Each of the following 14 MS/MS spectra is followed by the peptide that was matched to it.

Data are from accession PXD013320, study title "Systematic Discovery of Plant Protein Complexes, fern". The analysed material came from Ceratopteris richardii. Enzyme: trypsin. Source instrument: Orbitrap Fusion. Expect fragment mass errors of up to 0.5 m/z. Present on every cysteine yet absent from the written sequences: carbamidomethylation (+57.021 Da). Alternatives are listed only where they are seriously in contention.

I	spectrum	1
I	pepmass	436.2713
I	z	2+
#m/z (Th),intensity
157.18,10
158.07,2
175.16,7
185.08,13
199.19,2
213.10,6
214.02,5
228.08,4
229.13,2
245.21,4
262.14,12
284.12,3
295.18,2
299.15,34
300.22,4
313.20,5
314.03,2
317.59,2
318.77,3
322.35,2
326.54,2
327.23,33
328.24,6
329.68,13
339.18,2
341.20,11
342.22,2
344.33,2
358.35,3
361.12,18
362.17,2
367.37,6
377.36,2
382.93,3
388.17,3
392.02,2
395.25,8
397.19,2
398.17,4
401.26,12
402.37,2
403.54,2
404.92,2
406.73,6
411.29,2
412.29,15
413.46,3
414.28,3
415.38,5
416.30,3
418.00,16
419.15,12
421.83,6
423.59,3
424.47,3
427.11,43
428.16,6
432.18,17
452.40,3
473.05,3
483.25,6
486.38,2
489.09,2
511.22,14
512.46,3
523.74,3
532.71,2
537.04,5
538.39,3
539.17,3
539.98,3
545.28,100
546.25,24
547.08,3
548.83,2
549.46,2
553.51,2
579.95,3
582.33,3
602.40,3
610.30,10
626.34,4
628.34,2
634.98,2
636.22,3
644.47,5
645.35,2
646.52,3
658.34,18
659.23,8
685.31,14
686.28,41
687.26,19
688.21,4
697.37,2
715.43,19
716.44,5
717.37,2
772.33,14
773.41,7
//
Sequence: VGGILAVSR (confidence 0.99)
Ion assignments: 545.28 y5 | 427.11 prec-H2O++ | 299.15 a4 | 327.23 b4 | 546.25 y5 M+1 | 715.43 y7 | 361.12 y3 | 658.34 y6 | 432.18 y4 | 511.22 b6 | 772.33 y8 | 329.68 y6++ | 262.14 y2 | 157.18 b2 | 610.30 b7 | 659.23 y6 M+1 | 773.41 y8 M+1 | 716.44 y7 M+1 | 362.17 y3 M+1

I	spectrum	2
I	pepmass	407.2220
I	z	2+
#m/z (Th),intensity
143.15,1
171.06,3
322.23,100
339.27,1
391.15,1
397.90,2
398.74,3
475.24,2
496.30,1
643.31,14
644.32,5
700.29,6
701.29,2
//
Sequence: GLPAWNR (confidence 0.90)
Ion assignments: 322.23 y5++ | 643.31 y5 | 644.32 y5 M+1 | 171.06 b2 | 475.24 y3 | 143.15 a2 | 339.27 b4

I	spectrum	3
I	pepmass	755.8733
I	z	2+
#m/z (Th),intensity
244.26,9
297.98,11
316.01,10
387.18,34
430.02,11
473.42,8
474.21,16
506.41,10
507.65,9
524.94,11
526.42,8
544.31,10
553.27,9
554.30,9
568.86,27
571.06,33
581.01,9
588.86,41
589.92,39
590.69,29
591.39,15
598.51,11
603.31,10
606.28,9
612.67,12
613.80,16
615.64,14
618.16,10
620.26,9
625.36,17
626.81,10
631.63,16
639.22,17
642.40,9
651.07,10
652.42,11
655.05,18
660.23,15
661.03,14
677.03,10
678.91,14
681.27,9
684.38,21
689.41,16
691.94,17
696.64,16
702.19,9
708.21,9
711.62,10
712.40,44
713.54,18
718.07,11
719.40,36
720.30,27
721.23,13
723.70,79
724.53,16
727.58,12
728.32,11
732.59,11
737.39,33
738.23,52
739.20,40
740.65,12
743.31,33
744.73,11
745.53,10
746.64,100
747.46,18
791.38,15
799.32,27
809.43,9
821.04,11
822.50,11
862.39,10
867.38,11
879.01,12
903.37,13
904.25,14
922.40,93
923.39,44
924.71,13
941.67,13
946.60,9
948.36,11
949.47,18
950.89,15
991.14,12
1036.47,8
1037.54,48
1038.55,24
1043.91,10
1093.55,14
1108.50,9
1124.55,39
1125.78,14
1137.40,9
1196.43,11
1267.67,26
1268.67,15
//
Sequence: DSLASDPLPNAGEPK (confidence 0.98)
Ion assignments: 746.64 prec-H2O++ | 922.40 y9 | 1037.54 y10 | 712.40 y7 | 923.39 y9 M+1 | 1124.55 y11 | 387.18 b4 | 799.32 b8 | 1267.67 b13 | 1038.55 y10 M+1 | 713.54 y7 M+1 | 655.05 y13++ | 474.21 b5 | 1268.67 b13 M+1 | 316.01 b3 | 244.26 y2

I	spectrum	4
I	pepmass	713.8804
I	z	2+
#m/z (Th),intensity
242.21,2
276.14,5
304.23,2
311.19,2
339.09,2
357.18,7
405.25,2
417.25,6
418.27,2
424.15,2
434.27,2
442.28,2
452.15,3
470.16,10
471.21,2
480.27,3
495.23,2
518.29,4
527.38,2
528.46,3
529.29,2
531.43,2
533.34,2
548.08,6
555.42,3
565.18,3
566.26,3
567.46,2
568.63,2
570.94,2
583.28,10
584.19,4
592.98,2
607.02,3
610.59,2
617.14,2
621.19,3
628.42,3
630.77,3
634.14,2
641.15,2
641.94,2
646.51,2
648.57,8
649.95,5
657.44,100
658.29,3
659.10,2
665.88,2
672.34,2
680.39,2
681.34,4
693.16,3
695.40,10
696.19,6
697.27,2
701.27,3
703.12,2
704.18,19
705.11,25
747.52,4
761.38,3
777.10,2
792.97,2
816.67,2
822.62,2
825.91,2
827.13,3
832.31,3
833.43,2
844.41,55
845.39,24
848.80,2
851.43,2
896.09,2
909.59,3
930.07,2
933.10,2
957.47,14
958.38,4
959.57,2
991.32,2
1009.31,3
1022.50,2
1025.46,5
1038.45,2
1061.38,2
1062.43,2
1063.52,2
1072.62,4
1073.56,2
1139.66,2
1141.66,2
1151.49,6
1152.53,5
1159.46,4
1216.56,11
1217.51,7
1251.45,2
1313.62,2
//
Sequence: IPGSDLPTQIETR (confidence 0.99)
Ion assignments: 657.44 y12++ | 844.41 y7 | 705.11 prec-H2O++ | 845.39 y7 M+1 | 957.47 y8 | 1216.56 y11 | 583.28 b6 | 470.16 b5 | 648.57 y12-H2O++ | 1217.51 y11 M+1 | 1151.49 b11 | 276.14 y2 | 1152.53 b11 M+1 | 958.38 y8 M+1 | 1072.62 y9 | 1159.46 y10 | 584.19 b6 M+1 | 518.29 y4 | 565.18 b6-H2O | 452.15 b5-H2O | 680.39 b7 | 1073.56 y9 M+1 | 471.21 b5 M+1 | 405.25 y3 | 1022.50 b10

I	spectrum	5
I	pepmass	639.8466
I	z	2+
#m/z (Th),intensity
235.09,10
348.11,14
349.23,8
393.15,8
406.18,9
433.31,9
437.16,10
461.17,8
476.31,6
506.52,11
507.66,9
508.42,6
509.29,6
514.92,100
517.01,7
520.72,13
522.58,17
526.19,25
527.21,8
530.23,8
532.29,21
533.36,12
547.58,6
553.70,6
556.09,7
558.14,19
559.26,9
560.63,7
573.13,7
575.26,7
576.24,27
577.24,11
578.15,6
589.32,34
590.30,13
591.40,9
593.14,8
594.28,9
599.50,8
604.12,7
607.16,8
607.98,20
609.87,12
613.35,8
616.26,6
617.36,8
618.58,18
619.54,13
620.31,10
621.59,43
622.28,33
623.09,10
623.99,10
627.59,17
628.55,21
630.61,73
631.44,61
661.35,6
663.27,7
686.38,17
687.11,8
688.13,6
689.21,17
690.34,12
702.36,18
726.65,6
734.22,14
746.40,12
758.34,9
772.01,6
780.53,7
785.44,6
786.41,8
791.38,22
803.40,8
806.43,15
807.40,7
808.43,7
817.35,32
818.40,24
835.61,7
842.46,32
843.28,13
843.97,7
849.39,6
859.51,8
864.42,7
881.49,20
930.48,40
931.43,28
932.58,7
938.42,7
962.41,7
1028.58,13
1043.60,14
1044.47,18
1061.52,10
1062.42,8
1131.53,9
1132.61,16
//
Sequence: SYWGVQQLVAK (confidence 0.99)
Ion assignments: 514.92 y9++ | 630.61 prec-H2O++ | 842.46 y8 | 1044.47 b9-NH3 | 686.38 y6 | 1132.61 b10 | 1043.60 b9-H2O | 843.28 y8 M+1 | 1028.58 y9 | 437.16 b3 | 1061.52 b9 | 593.14 b5 | 1062.42 b9 M+1 | 962.41 b8 | 575.26 b5-H2O | 476.31 b4-H2O | 849.39 b7 | 785.44 y7

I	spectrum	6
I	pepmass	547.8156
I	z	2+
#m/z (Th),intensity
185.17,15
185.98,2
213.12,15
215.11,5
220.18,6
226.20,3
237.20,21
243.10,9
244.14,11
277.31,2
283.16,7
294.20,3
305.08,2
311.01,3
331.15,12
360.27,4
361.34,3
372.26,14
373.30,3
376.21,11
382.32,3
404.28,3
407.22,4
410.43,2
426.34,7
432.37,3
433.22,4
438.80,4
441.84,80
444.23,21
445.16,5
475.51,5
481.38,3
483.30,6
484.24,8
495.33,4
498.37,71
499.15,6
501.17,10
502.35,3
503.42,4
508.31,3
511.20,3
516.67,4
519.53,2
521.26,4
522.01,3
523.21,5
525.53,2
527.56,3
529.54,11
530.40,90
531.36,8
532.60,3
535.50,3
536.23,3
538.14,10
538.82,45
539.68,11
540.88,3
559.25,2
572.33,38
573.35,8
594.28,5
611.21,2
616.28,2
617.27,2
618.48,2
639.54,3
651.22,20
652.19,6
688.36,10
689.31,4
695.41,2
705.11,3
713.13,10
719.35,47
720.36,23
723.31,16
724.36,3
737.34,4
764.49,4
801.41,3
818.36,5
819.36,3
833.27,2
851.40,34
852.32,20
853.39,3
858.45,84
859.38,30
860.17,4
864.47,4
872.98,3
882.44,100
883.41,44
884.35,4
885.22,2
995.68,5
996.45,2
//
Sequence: VLYFAEKPK (confidence 0.99)
Ion assignments: 882.44 y7 | 441.84 y7++ | 498.37 y8++ | 719.35 y6 | 538.82 prec-H2O++ | 883.41 y7 M+1 | 572.33 y5 | 851.40 b7 | 720.36 y6 M+1 | 852.32 b7 M+1 | 723.31 b6 | 185.17 a2 | 213.12 b2 | 372.26 y3 | 244.14 y2 | 376.21 b3 | 501.17 y4 | 573.35 y5 M+1 | 484.24 y4-NH3 | 483.30 y4-H2O | 594.28 b5 | 523.21 b4 | 864.47 y7-H2O | 724.36 b6 M+1 | 373.30 y3 M+1 | 502.35 y4 M+1

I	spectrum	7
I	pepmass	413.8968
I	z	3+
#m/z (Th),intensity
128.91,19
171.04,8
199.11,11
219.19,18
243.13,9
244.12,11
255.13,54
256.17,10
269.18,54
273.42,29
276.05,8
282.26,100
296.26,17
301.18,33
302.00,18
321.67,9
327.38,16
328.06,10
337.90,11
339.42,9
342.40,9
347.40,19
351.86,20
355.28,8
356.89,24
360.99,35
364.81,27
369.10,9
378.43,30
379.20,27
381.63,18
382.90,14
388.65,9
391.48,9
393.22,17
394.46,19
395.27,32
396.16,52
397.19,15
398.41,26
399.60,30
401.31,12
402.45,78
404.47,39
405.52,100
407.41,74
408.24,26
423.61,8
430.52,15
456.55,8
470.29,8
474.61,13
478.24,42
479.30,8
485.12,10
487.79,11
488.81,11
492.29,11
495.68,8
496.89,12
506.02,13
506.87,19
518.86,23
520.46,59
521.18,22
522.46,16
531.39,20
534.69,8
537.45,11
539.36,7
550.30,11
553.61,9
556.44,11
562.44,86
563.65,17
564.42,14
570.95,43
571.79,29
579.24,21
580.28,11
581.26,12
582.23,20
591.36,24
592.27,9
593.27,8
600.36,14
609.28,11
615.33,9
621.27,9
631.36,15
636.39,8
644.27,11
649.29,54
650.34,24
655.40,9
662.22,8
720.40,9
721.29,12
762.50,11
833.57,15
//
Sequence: VQHLIELMEK (confidence 0.99)
Ion assignments: 407.41 y3 | 520.46 y4 | 649.29 y5 | 570.95 y9++ | 478.24 b4 | 360.99 b6++ | 408.24 y3 M+1 | 591.36 b5 | 650.34 y5 M+1 | 506.87 y8++ | 296.26 b5++ | 833.57 b7 | 762.50 y6 | 592.27 b5 M+1 | 720.40 b6 | 479.30 b4 M+1 | 276.05 y2

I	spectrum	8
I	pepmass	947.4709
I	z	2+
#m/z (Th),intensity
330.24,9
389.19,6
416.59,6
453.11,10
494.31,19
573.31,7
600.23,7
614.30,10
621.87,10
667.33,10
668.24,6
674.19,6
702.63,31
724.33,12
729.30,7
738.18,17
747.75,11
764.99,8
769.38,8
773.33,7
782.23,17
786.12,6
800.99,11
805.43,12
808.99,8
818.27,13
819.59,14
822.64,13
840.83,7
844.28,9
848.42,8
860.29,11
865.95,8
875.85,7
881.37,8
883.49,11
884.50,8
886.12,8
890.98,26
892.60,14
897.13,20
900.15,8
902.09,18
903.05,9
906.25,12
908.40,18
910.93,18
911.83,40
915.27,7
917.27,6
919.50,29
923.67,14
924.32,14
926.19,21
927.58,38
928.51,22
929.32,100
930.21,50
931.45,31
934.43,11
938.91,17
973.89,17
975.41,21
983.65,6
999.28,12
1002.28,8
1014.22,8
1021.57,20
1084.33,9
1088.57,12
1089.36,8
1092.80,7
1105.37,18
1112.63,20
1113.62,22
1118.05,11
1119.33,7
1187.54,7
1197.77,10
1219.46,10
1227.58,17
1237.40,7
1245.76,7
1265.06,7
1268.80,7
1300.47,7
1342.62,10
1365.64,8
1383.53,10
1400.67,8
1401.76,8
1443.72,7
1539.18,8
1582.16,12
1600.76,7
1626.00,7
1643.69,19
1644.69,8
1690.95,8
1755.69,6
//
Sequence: HLSDVDDGYSPTLPHLK (confidence 0.90)
Ion assignments: 1112.63 y10 | 494.31 y4 | 1643.69 y15 | 782.23 b7 | 1227.58 y11 | 892.60 y8 | 822.64 y15++ | 805.43 y7 | 614.30 y11++ | 667.33 b6 | 1342.62 y12 | 453.11 b4 | 1400.67 b13 | 1644.69 y15 M+1 | 1401.76 b13 M+1 | 1002.28 b9

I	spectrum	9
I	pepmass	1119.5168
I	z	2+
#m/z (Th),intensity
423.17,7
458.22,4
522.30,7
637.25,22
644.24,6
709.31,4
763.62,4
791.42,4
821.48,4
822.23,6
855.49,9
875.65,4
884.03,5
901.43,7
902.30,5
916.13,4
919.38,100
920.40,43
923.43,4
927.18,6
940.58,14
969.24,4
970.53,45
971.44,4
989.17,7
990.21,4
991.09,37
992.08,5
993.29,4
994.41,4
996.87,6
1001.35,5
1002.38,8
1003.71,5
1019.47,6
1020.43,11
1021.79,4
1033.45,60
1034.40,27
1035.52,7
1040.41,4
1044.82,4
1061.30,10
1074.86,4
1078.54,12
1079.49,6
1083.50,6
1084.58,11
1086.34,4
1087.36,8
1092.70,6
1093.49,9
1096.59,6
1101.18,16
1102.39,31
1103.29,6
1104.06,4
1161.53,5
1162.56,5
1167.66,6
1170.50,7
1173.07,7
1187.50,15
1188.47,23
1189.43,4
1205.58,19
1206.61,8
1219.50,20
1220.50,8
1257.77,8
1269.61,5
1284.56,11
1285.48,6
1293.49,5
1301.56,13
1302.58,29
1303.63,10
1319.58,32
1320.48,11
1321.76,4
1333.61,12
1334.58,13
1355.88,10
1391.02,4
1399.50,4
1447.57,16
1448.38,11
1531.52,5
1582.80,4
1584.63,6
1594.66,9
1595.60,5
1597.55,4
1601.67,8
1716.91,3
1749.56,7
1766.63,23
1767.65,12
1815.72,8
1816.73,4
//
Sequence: SASLIGDFNNWNPNADVM(ox)TR (confidence 0.99)
Ion assignments: 919.38 y8 | 1033.45 y9 | 920.40 y8 M+1 | 1319.58 b12 | 1302.58 b12-NH3 | 1034.40 y9 M+1 | 1766.63 y15 | 1188.47 b11-NH3 | 637.25 y5 | 1219.50 y10 | 1205.58 b11 | 1447.57 y12 | 1187.50 b11-H2O | 940.58 y16++ | 1301.56 b12-H2O | 1333.61 y11 | 1767.65 y15 M+1 | 1320.48 b12 M+1 | 1448.38 y12 M+1 | 1303.63 b12-NH3 M+1 | 1594.66 y13 | 855.49 y14++ | 1815.72 b17 | 1206.61 b11 M+1 | 1601.67 b15 | 1002.38 b10-NH3 | 1220.50 y10 M+1 | 423.17 y3 | 522.30 y4 | 901.43 y8-H2O | 822.23 y7 | 1019.47 b10 | 1584.63 b15-NH3 | 644.24 b7 | 1595.60 y13 M+1 | 1001.35 b10-H2O | 884.03 y15++ | 1189.43 b11-NH3 M+1 | 791.42 b8 | 1816.73 b17 M+1 | 1040.41 y18++ | 1399.50 b13-NH3

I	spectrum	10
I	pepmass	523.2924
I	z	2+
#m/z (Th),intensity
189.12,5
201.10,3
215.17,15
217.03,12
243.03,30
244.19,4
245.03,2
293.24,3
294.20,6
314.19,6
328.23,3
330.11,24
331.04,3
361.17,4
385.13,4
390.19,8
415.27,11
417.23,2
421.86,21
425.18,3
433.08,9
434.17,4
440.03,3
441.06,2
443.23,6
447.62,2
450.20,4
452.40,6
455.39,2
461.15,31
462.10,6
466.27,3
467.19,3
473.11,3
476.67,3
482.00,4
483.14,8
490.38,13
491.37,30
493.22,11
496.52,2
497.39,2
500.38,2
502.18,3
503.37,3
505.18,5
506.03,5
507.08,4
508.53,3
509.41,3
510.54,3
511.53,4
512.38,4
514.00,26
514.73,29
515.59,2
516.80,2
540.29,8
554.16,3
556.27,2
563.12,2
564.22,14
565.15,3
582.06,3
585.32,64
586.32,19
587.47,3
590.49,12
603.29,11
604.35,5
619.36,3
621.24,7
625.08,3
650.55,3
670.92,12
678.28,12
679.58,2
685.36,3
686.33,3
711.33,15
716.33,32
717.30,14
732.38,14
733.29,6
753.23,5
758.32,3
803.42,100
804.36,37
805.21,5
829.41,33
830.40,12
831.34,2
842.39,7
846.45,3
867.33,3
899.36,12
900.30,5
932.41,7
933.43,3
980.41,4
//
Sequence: LEAELETLK (confidence 0.99)
Ion assignments: 803.42 y7 | 804.36 y7 M+1 | 243.03 b2 | 215.17 a2 | 732.38 y6 | 490.38 y4 | 899.36 b8 | 603.29 y5 | 932.41 y8 | 443.23 b4 | 314.19 b3 | 733.29 y6 M+1 | 604.35 y5 M+1 | 900.30 b8 M+1 | 361.17 y3 | 933.43 y8 M+1 | 425.18 b4-H2O | 685.36 b6 | 556.27 b5

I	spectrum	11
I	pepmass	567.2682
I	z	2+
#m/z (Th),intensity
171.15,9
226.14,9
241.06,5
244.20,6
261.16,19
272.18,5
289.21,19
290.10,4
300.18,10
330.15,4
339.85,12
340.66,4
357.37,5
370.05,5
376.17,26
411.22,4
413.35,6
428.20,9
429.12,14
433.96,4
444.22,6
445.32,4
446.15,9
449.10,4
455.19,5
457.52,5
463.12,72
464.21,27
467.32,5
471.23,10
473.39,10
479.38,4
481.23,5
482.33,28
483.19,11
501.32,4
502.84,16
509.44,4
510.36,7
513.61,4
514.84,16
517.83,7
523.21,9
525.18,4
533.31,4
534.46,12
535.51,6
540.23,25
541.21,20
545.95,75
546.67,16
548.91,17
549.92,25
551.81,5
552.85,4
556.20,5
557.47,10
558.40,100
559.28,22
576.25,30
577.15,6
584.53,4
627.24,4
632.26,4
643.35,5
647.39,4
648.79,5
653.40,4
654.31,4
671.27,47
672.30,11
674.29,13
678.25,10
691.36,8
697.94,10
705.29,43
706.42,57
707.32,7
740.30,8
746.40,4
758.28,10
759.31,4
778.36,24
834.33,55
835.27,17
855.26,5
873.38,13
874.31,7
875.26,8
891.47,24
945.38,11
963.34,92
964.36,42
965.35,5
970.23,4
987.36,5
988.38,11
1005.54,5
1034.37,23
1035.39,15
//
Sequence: VAEEELSDNK (confidence 0.99)
Ion assignments: 558.40 prec-H2O++ | 963.34 y8 | 463.12 y4 | 834.33 y7 | 671.27 b6 | 705.29 y6 | 964.36 y8 M+1 | 576.25 y5 | 482.33 y8++ | 464.21 y4 M+1 | 376.17 y3 | 540.23 b5-H2O | 1034.37 y9 | 261.16 y2 | 835.27 y7 M+1 | 1035.39 y9 M+1 | 429.12 b4 | 873.38 b8 | 672.30 b6 M+1 | 945.38 y8-H2O | 300.18 b3 | 758.28 b7 | 446.15 y4-NH3 | 171.15 b2 | 740.30 b7-H2O | 874.31 b8 M+1 | 577.15 y5 M+1 | 272.18 a3 | 855.26 b8-H2O | 987.36 b9 | 411.22 b4-H2O | 759.31 b7 M+1

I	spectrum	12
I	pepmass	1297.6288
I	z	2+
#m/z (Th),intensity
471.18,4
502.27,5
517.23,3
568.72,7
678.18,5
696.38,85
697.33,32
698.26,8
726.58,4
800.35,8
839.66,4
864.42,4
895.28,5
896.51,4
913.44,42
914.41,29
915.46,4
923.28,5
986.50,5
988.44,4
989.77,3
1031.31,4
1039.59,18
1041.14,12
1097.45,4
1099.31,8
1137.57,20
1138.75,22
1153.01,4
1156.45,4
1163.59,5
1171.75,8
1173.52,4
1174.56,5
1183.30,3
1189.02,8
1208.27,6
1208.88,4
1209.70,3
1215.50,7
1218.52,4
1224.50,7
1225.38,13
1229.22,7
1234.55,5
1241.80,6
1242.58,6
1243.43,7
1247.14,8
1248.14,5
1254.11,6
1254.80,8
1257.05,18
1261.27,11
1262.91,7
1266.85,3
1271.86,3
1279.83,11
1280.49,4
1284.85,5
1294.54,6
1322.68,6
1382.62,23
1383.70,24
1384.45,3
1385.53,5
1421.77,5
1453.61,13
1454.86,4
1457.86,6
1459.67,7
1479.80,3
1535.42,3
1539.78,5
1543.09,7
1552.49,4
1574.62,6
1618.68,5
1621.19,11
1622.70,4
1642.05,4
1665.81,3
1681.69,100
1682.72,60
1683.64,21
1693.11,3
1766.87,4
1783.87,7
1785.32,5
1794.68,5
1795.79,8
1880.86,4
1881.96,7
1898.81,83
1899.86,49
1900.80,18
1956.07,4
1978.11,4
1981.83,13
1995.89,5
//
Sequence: FAVQAPGEIPYNGIYYDPPPEEK (confidence 0.98)
Ion assignments: 1681.69 y14 | 696.38 y6 | 1898.81 b17 | 1682.72 y14 M+1 | 1899.86 b17 M+1 | 913.44 b9 | 697.33 y6 M+1 | 914.41 b9 M+1 | 1137.57 y9 | 1039.59 y18++ | 1189.02 y21++ | 800.35 b8 | 1881.96 b17-NH3 | 1783.87 b16 | 1457.86 b14 | 1421.77 y12 | 502.27 y4 | 1995.89 b18 | 1880.86 b17-H2O | 1173.52 b11 | 1766.87 b16-NH3 | 517.23 b5

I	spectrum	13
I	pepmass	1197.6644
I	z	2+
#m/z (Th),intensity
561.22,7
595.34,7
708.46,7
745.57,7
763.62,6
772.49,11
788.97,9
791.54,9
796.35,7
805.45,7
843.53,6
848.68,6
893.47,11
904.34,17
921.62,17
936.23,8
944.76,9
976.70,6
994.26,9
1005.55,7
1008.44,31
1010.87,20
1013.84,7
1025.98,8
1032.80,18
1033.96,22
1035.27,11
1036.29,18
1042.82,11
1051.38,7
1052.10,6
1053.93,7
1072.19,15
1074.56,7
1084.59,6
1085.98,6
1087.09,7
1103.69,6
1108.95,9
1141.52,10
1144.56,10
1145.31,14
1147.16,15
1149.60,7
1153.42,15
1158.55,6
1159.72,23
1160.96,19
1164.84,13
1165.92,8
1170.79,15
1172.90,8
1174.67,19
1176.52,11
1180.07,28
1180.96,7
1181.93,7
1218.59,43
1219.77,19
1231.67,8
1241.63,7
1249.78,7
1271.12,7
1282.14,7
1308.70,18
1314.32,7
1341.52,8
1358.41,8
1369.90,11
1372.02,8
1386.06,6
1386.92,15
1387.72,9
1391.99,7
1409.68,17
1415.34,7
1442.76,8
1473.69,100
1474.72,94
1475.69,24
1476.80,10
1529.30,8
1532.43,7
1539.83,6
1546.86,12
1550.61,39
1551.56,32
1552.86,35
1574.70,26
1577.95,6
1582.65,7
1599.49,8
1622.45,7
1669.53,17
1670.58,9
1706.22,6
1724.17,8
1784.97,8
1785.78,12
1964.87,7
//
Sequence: LIVLNGPLTPSAPLPSVFQQM(ox)R (confidence 0.90)
Ion assignments: 1473.69 y13 | 1474.72 y13 M+1 | 1218.59 y10 | 1552.86 b16-H2O | 1008.44 y8 | 1574.70 y14 | 1159.72 b12-NH3 | 1219.77 y10 M+1 | 921.62 b9 or y17++ | 1386.92 b14 | 1176.52 b12 | 1035.27 y19++ | 1387.72 b14 M+1 | 1784.97 y16 | 561.22 y4-NH3 | 1158.55 b12-H2O | 1084.59 y20++

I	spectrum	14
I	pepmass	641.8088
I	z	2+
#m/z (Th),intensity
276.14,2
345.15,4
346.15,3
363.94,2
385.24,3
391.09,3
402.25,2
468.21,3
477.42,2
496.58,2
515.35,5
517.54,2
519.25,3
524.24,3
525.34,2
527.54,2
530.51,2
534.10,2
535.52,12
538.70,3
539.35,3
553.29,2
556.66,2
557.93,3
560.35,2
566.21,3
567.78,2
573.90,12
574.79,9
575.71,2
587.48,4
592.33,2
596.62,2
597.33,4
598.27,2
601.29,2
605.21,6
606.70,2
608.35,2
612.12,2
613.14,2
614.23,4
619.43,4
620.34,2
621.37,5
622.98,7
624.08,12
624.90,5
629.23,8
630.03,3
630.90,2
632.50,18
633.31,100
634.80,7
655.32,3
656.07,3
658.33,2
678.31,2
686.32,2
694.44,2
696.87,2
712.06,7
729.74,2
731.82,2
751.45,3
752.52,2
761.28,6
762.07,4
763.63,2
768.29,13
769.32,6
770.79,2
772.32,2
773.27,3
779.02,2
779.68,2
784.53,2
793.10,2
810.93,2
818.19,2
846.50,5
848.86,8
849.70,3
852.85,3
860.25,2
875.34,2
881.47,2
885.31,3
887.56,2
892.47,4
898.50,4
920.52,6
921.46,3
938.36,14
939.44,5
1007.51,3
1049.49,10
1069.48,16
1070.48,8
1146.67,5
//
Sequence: NVMGIYDVDTR (confidence 0.99)
Ion assignments: 632.50 prec-H2O++ | 1069.48 y9 | 938.36 y8 | 768.29 y6 | 535.52 y9++ | 1070.48 y9 M+1 | 769.32 y6 M+1 | 605.21 y5 | 515.35 b5 | 939.44 y8 M+1 | 892.47 b8 | 345.15 b3 | 1007.51 b9 | 391.09 y3 | 402.25 b4 | 881.47 y7 | 678.31 b6 | 276.14 y2